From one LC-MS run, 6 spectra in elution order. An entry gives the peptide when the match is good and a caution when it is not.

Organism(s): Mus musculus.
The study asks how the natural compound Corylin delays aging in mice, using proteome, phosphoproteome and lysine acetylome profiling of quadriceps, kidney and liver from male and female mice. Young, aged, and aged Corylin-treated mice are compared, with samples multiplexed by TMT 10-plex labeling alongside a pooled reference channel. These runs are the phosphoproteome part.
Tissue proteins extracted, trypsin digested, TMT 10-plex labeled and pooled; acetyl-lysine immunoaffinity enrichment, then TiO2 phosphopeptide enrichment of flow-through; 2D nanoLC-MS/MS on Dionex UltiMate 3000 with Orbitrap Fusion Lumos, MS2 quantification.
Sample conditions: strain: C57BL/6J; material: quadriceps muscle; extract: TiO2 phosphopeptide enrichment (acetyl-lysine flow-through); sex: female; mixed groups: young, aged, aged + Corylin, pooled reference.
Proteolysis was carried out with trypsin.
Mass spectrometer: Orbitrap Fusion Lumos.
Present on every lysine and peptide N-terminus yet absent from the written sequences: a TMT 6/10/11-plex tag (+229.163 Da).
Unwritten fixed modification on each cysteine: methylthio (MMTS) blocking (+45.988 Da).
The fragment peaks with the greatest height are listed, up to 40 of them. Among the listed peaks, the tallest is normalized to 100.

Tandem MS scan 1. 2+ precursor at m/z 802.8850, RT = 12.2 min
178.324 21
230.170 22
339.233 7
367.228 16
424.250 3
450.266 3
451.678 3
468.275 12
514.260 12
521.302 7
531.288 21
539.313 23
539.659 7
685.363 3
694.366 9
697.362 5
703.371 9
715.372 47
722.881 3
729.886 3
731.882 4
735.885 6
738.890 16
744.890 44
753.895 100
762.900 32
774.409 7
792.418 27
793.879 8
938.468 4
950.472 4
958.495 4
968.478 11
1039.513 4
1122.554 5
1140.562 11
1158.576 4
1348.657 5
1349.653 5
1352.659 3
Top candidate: HTAPSS[Phospho]PSPGTRT
Reliability: good
Precursor mass error: -0.2 ppm
Protein match: Transforming growth factor-beta receptor-associated protein 1 (Tgfbrap1, Q3UR70)
Taxon: Mus musculus
Observed mass: 1603.755 Da
Order taken from the database: P4-S6, P7-S8, P9-T13
Matched peaks: whole tag (230.170), a1 (339.233), b1 (367.228), b2-H2O (450.266), b2 (468.275), y5-NH3 (514.260), b3-H2O (521.302), y5 (531.288), b3 (539.313), b12-H3PO4 2+ (694.366), y7-H2O (697.362), y7 (715.372), p-H3PO4 2+ (753.895), b6-H3PO4 (792.418), p-H2O 2+ (793.879), y10-H3PO4 (968.478), y11-H3PO4 (1039.513), y12-H3PO4 (1140.562)

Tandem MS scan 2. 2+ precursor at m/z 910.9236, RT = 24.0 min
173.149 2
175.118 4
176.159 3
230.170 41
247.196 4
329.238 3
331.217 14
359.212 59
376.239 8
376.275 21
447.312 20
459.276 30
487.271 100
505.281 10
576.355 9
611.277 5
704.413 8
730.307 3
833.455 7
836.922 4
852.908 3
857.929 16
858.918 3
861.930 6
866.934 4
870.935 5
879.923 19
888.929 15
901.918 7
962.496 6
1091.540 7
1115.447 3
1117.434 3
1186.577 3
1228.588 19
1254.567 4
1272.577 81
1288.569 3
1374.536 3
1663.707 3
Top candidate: EQY[Phospho]EEEQEAK
Reliability: firm
Precursor mass error: +2.4 ppm
Observed mass: 1819.833 Da
Order taken from the database: none
Matched peaks: whole tag (230.170), a1 (331.217), b1 (359.212), y1 (376.275), y2 (447.312), a2 (459.276), b2 (487.271), y3 (576.355), y4 (704.413), b3 (730.307), y5 (833.455), p-H3PO4 2+ (861.930), p-H2O 2+ (901.918), y6 (962.496), y7 (1091.540), b6 (1117.434), b8 (1374.536)

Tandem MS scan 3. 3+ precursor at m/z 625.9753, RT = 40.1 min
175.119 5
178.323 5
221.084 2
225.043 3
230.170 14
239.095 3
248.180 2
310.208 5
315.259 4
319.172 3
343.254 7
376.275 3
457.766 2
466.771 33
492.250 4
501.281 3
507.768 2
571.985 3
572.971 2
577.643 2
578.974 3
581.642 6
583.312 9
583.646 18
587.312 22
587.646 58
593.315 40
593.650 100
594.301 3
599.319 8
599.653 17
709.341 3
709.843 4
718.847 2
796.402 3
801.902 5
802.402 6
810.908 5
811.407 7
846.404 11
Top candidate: ICTPSS[Phospho]PSESKR
Reliability: fair
Alternative assignments: ICTPSSPS[Phospho]ESKR, speculative
Localization is not certain.
Protein match: Caspase-12 (Casp12, O08736)
Taxon: Mus musculus
Observed mass: 1874.904 Da
Matched peaks, taking the likeliest candidate: y1 (175.119), whole tag (230.170), y3 2+ (310.208), a1 (315.259), b1 (343.254), y6-H2O 2+ (457.766), y6 2+ (466.771), b2 (492.250), y7-H3PO4 2+ (501.281), p-H3PO4 3+ (593.315), b6-H3PO4 (846.404)

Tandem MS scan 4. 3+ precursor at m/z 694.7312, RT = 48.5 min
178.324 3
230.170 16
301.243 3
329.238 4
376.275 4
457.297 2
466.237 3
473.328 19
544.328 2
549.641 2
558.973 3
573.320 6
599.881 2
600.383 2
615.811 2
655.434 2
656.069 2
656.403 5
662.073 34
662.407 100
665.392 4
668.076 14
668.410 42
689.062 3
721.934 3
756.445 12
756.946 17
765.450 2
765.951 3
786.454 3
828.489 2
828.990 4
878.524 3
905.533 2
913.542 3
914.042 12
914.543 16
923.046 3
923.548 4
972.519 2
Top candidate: VQSLEGEKLS[Phospho]PK
Reliability: firm
Precursor mass error: -1.2 ppm
Protein match: Microtubule-associated protein 1B (Map1b, P14873)
Taxon: Mus musculus
Observed mass: 2081.172 Da
Order taken from the database: L4-E5, G6-E7
Matched peaks: whole tag (230.170), a1 (301.243), b1 (329.238), y1 (376.275), b2 (457.297), y2 (473.328), b3 (544.328), y7-H3PO4 2+ (599.881), y7-H3PO4 2+ M+1 (600.383), y4-H3PO4 (655.434), p-H3PO4 3+ (662.073), b8 2+ (665.392), p-NH3 3+ (689.062), b9 2+ (721.934), b10-H3PO4 2+ (756.445), b10-H3PO4 2+ M+1 (756.946), b5 (786.454), y11-H3PO4 2+ (828.489), y11-H3PO4 2+ M+1 (828.990), b7 (972.519)

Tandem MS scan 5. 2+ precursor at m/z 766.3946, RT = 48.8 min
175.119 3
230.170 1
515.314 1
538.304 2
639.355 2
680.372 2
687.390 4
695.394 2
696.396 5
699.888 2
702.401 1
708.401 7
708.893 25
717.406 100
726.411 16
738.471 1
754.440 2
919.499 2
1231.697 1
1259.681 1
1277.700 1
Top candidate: ERLGS[Phospho]FGSITR
Reliability: good
Precursor mass error: -0.8 ppm
Protein match: Filamin-C (Flnc, Q8VHX6)
Taxon: Mus musculus
Observed mass: 1530.775 Da
Order taken from the database: E1-R2, L3-S5, F6-T10
Matched peaks: y1 (175.119), whole tag (230.170), b2 (515.314), y10-H3PO4 2+ (538.304), y6 (680.372), p-H3PO4 2+ (717.406), b5-H3PO4 (754.440), y9-H3PO4 (919.499), b10-H3PO4 (1259.681)

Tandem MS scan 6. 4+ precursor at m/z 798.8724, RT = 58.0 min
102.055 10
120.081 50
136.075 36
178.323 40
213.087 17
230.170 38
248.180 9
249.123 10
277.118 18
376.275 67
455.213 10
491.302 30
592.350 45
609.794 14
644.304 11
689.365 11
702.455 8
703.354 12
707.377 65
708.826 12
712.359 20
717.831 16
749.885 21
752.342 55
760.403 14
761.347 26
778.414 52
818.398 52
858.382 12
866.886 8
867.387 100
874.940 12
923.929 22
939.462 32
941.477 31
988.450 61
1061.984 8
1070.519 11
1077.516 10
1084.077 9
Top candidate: KDS[Phospho]EGYSESPDLEFEYADTDK
Reliability: good
Alternative assignments: KDSEGYS[Phospho]ESPDLEFEYADTDK, speculative
Localization is not certain.
Precursor mass error: -2.3 ppm
Protein match: Striatin-interacting protein 1 (Strip1, Q8C079)
Taxon: Mus musculus
Observed mass: 3191.460 Da
Order taken from the database: K1-D2, S3-Y6, S7-E8, P10-D11
Matched peaks, taking the likeliest candidate: imm. E (102.055), imm. F (120.081), imm. Y (136.075), int. PD (213.087), whole tag (230.170), int. EF-CO (249.123), int. EF (277.118), y1 (376.275), int. PDLE (455.213), y2 (491.302), y3 (592.350), b6 2+ (609.794), b7-H2O 2+ (644.304), y4-H2O (689.365), b2 (702.455), y4 (707.377), b8-H2O 2+ (708.826), b9-H3PO4 2+ (712.359), b8 2+ (717.831), b9-H2O 2+ (752.342), y5-H2O (760.403), b9 2+ (761.347), y5 (778.414), b11-H3PO4 2+ (818.398), b11-H2O 2+ (858.382), b11 2+ (867.387), b12-H3PO4 2+ (874.940), b12 2+ (923.929), b13-H3PO4 2+ (939.462), y6 (941.477), b13 2+ (988.450), b14 2+ (1061.984), y7 (1070.519), b15-H3PO4 2+ (1077.516)